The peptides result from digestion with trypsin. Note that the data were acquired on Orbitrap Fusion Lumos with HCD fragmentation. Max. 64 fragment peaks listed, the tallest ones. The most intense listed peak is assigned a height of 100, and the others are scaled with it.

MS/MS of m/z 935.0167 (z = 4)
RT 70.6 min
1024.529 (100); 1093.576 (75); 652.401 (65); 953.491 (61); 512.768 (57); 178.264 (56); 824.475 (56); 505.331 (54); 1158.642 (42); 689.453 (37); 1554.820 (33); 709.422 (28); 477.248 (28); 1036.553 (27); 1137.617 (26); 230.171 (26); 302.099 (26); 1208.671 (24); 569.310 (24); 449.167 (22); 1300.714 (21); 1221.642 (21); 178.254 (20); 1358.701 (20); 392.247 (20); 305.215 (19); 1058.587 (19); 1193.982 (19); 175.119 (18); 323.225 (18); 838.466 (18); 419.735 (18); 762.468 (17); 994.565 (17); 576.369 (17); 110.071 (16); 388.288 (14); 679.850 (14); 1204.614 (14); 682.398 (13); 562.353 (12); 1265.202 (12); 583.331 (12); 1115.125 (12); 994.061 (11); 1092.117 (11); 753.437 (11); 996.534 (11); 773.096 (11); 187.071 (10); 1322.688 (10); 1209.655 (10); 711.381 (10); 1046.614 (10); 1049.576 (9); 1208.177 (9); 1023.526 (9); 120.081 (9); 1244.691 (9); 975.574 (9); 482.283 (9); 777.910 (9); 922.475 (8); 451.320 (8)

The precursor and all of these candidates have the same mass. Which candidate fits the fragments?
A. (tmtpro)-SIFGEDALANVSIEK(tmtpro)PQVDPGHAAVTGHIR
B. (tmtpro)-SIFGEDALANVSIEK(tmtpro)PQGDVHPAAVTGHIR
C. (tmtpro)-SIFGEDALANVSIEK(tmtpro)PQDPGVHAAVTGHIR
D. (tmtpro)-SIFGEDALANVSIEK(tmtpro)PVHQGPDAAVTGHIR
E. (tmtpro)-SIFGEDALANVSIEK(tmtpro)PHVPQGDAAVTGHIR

Candidate D, (tmtpro)-SIFGEDALANVSIEK(tmtpro)PVHQGPDAAVTGHIR. The counts of b and y ions that match are 26 for A, 26 for B, 26 for C, 30 for D and 28 for E.

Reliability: firm, 99%
Annotation:
175.119,y1+
482.283,y4+
583.331,y5+
682.398,y6+
753.437,y7+
824.475,y8+
1036.553,y10+
1093.576,y11+
1221.642,y12+
1358.701,y13+
679.850,y13++
1554.820,y15+
777.910,y15++
994.061,y16++
1058.587,y17++
1115.125,y18++
1158.642,y19++
1208.177,y20++
1265.202,y21++
1300.714,y22++
392.247,b1+
505.331,b2+
652.401,b3+
709.422,b4+
838.466,b5+
953.491,b6+
1024.529,b7+
1137.617,b8+
1322.688,b10+
1092.117,b15++
922.475,y9-NH3+
1204.614,y12-NH3+
1049.576,y17-H2O++
996.534,a7+
187.071,internal-GE
302.099,internal-GED
449.167,internal-FGED
562.353,internal-EK(tmtpro)
762.468,internal-SIEK(tmtpro)
110.071,imm. H
120.081,imm. F
305.215,whole tag
994.565,y16++ M+1
1208.671,y20++ M+1